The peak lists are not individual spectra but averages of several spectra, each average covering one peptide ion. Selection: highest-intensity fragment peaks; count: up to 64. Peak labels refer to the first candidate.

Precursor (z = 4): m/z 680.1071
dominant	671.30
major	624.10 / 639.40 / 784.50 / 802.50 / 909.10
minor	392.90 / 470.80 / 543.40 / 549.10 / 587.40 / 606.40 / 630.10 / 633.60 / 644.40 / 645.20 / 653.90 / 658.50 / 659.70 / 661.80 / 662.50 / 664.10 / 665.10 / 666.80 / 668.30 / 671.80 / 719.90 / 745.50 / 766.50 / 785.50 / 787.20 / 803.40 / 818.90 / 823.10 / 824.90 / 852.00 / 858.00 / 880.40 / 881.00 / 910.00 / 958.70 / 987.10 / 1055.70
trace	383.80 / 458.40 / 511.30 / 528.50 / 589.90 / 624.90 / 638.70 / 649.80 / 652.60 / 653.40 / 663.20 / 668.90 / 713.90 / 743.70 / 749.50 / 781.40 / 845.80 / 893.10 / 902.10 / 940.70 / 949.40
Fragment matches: {"543.40": "y5", "644.40": "y6 +T", "745.50": "y7 +T", "802.50": "y8 +G", "902.10": "y18^2", "766.50": "b13^2", "823.10": "b14^2 +L", "880.40": "b15^2 +D", "587.40": "b15^3", "909.10": "b16^2 +G", "606.40": "b16^3", "639.40": "b17^3 +V", "987.10": "b18^2 +G", "658.50": "b18^3", "787.20": "b22^3", "824.90": "b23^3 +L", "858.00": "b24^3 +V", "784.50": "y8-18", "958.70": "y10 or b17^2", "803.40": "y8 M+1"}
Interpretation: IYEEHKDPSTIM(ox)ALDGVGTTALLVK
Assignment confidence: firm, 99%
Lower-ranked matches: none in contention
Modified residues: oxidation on M12
Explained intensity: 45%
Cleavages seen: 12 of 24
Organism: Schizosaccharomyces pombe

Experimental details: Source organism: Schizosaccharomyces pombe. Spectra were acquired by CID fragmentation. Fragment tolerance: 0.5 m/z.